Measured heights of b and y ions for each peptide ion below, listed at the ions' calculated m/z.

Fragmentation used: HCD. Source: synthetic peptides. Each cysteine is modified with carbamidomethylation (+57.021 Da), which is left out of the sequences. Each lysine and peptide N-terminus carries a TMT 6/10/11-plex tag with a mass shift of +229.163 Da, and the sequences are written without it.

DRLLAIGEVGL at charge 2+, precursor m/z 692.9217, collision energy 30
1253.741[2] b10
1196.720[5] b9
1097.652[17] b8
1040.646[4] y10
968.609[2] b7
911.588[7] b6
798.503[4] b5
727.466[4] b4
658.377[1] y7
627.374[49] b10²⁺
614.382[1] b3
598.864[92] b9²⁺
587.340[2] y6
549.329[100] b8²⁺
501.298[1] b2
484.808[4] b7²⁺
474.256[2] y5
456.297[11] b6²⁺
399.755[4] b5²⁺
345.197[7] b1
288.192[10] y3
189.123[15] y2
132.102[4] y1

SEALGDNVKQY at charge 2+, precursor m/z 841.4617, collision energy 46
1052.557[1] y7
1015.526[4] b8
916.457[19] b7
880.509[2] y5
802.414[40] b6
766.466[2] y4
687.387[9] b5
667.398[10] y3
630.366[18] b4
517.282[62] b3
446.245[100] b2
317.202[41] b1
182.081[1] y1

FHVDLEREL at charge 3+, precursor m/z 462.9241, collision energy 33
873.468[10] y7
774.399[65] y6
728.393[4] b4
659.372[35] y5
613.366[2] b3
546.288[22] y4
514.298[100] b2
505.767[2] y8²⁺
485.763[2] b6²⁺
437.237[1] y7²⁺
421.242[3] b5²⁺
417.246[9] y3
377.239[42] b1
364.700[49] b4²⁺
330.190[1] y5²⁺
307.187[6] b3²⁺
257.652[46] b2²⁺
132.102[2] y1